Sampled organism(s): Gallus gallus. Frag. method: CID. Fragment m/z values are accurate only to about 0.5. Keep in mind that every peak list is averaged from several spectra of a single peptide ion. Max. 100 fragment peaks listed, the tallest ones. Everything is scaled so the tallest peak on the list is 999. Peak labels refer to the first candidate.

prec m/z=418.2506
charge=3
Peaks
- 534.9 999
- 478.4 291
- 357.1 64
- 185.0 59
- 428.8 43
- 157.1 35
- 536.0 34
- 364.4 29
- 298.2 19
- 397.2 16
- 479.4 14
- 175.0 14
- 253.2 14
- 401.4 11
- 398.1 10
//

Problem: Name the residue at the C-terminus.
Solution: Arginine, symbol R.

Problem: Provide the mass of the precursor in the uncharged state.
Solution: 1251.730 Da, which is the difference m/z − 1.00728 multiplied by 3.

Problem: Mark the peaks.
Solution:
m/z 364.4: y6²⁺
m/z 428.8: y7²⁺ +E
m/z 478.4: y8²⁺ +V
m/z 534.9: y9²⁺ +L
m/z 357.1: y9³⁺
m/z 185.0: b2 +AL

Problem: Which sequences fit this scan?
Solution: ALLVEPEGIRR
How sure: almost certain, 99%

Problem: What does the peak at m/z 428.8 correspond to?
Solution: The annotation at m/z 428.8 is y7²⁺, which stands for the last 7 residues (EPEGIRR), charge 2+.

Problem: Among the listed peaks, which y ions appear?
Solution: y6, y7, y8 and y9.

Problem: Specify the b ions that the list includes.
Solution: b2.